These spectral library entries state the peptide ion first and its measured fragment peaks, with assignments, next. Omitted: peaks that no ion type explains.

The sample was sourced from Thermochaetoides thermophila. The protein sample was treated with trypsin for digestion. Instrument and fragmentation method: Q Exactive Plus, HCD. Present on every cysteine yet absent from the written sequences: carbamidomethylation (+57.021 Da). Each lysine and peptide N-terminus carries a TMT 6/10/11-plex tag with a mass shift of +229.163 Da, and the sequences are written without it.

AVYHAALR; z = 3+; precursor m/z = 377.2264
mz: 829.467 | h: 1.20 | assignment: y7
mz: 730.399 | h: 3.85 | assignment: y6
mz: 567.335 | h: 13.76 | assignment: y5
mz: 563.338 | h: 55.03 | assignment: b3
mz: 550.309 | h: 1.59 | assignment: y5-NH3
mz: 535.343 | h: 16.96 | assignment: a3
mz: 430.276 | h: 62.06 | assignment: y4
mz: 413.249 | h: 3.29 | assignment: y4-NH3
mz: 400.275 | h: 74.80 | assignment: b2
mz: 393.224 | h: 1.42 | assignment: int. HAAL
mz: 386.219 | h: 2.08 | assignment: b5++
mz: 372.280 | h: 20.31 | assignment: a2
mz: 359.239 | h: 19.75 | assignment: y3
mz: 350.702 | h: 6.24 | assignment: b4++
mz: 342.212 | h: 3.84 | assignment: y3-NH3
mz: 301.206 | h: 45.51 | assignment: b1
mz: 301.129 | h: 1.99 | assignment: int. YH
mz: 288.202 | h: 4.00 | assignment: y2
mz: 284.171 | h: 8.92 | assignment: y5++
mz: 280.140 | h: 2.17 | assignment: int. HAA
mz: 273.212 | h: 9.11 | assignment: a1
mz: 273.134 | h: 1.25 | assignment: int. YH-CO
mz: 271.176 | h: 10.57 | assignment: y2-NH3
mz: 256.165 | h: 1.95 | assignment: int. AAL
mz: 230.170 | h: 9.10 | assignment: tag ion
mz: 209.103 | h: 5.40 | assignment: int. HA
mz: 185.128 | h: 2.60 | assignment: int. AL
mz: 181.108 | h: 2.45 | assignment: int. HA-CO
mz: 175.119 | h: 26.78 | assignment: y1
mz: 158.092 | h: 7.48 | assignment: y1-NH3
mz: 157.133 | h: 4.08 | assignment: int. AL-CO
mz: 143.081 | h: 1.98 | assignment: int. AA
mz: 136.075 | h: 29.86 | assignment: imm Y
mz: 115.086 | h: 3.23 | assignment: int. AA-CO
mz: 112.087 | h: 1.58 | assignment: imm R-NH3
mz: 110.071 | h: 100.00 | assignment: imm H
Conf.: 99%

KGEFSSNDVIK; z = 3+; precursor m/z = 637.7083
mz: 1422.755 | h: 1.77 | assignment: b9
mz: 1323.694 | h: 5.13 | assignment: b8
mz: 1138.630 | h: 3.63 | assignment: y8
mz: 1007.592 | h: 2.08 | assignment: b5
mz: 991.562 | h: 5.76 | assignment: y7
mz: 920.562 | h: 2.42 | assignment: b4
mz: 904.529 | h: 7.01 | assignment: y6
mz: 817.498 | h: 7.47 | assignment: y5
mz: 773.491 | h: 3.20 | assignment: b3
mz: 768.426 | h: 11.03 | assignment: b10++
mz: 711.884 | h: 27.21 | assignment: b9++
mz: 703.454 | h: 10.81 | assignment: y4
mz: 662.349 | h: 100.00 | assignment: b8++
mz: 653.838 | h: 4.69 | assignment: b8-NH3++
mz: 653.342 | h: 2.05 | assignment: b8-H2O++
mz: 632.037 | h: 48.03 | assignment: prec-NH3+++
mz: 631.706 | h: 20.10 | assignment: prec-H2O+++
mz: 604.837 | h: 12.84 | assignment: b7++
mz: 595.830 | h: 1.92 | assignment: b7-H2O++
mz: 588.427 | h: 26.74 | assignment: y3
mz: 587.425 | h: 3.75 | assignment: b1
mz: 547.815 | h: 9.61 | assignment: b6++
mz: 504.299 | h: 12.19 | assignment: b5++
mz: 489.359 | h: 34.83 | assignment: y2
mz: 460.783 | h: 9.15 | assignment: b4++
mz: 387.249 | h: 17.28 | assignment: b3++
mz: 376.275 | h: 30.31 | assignment: y1
mz: 294.217 | h: 2.42 | assignment: b1++
mz: 230.170 | h: 16.94 | assignment: tag ion
Conf.: 99%

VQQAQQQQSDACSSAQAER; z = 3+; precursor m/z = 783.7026
mz: 1437.599 | h: 10.73 | assignment: y13
mz: 1420.562 | h: 7.15 | assignment: y13-NH3
mz: 1309.541 | h: 39.55 | assignment: y12
mz: 1292.524 | h: 14.68 | assignment: y12-NH3
mz: 1291.532 | h: 7.21 | assignment: y12-H2O
mz: 1181.482 | h: 87.94 | assignment: y11
mz: 1168.621 | h: 10.88 | assignment: b8
mz: 1163.472 | h: 8.41 | assignment: y11-H2O
mz: 1094.450 | h: 56.46 | assignment: y10
mz: 1040.566 | h: 36.10 | assignment: b7
mz: 1023.540 | h: 6.67 | assignment: b7-NH3
mz: 979.424 | h: 62.44 | assignment: y9
mz: 912.508 | h: 66.34 | assignment: b6
mz: 908.387 | h: 64.10 | assignment: y8
mz: 895.480 | h: 7.49 | assignment: b6-NH3
mz: 884.516 | h: 10.56 | assignment: a6
mz: 748.357 | h: 63.24 | assignment: y7
mz: 710.297 | h: 6.75 | assignment: y13-H2O++
mz: 661.324 | h: 30.41 | assignment: y6
mz: 656.391 | h: 100.00 | assignment: b4
mz: 646.270 | h: 5.67 | assignment: y12-H2O++
mz: 639.366 | h: 9.98 | assignment: b4-NH3
mz: 628.395 | h: 10.02 | assignment: a4
mz: 585.355 | h: 78.63 | assignment: b3
mz: 574.293 | h: 18.31 | assignment: y5
mz: 557.357 | h: 8.77 | assignment: a3
mz: 503.255 | h: 13.83 | assignment: y4
mz: 457.295 | h: 36.65 | assignment: b2
mz: 385.181 | h: 5.21 | assignment: int. QQQ
mz: 375.197 | h: 18.75 | assignment: y3
mz: 331.124 | h: 5.64 | assignment: int. QSD
mz: 329.237 | h: 14.62 | assignment: b1
mz: 304.160 | h: 9.08 | assignment: y2
mz: 301.243 | h: 4.63 | assignment: a1
mz: 257.124 | h: 26.95 | assignment: int. QQ
mz: 230.169 | h: 5.48 | assignment: tag ion
mz: 200.102 | h: 7.46 | assignment: int. QA
mz: 175.118 | h: 23.71 | assignment: y1
mz: 133.042 | h: 4.87 | assignment: imm C(cam)
mz: 101.071 | h: 21.60 | assignment: imm Q
Conf.: 99%